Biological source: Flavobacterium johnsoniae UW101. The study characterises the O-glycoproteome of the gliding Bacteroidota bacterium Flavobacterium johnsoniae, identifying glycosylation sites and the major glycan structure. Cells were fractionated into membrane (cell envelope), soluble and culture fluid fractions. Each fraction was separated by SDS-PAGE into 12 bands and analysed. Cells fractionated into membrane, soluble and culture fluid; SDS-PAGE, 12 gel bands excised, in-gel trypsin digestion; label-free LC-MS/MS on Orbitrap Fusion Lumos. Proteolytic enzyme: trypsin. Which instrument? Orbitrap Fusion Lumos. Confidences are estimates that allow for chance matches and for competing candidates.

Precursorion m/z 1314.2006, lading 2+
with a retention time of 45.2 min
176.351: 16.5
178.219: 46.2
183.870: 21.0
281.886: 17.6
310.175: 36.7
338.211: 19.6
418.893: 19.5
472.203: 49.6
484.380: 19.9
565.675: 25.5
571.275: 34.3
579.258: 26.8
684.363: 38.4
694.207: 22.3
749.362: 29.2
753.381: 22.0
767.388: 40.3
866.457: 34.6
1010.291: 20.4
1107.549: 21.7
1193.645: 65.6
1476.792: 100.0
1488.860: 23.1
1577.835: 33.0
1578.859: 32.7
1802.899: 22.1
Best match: VIATFGGYAGLTPSVPASTDVITVYK, probability 60%
Peak identities: 310.175: y2, 472.203: internal PASTD, 571.275: internal PASTDV, 1193.645: y11, 1476.792: y14, 1577.835: y15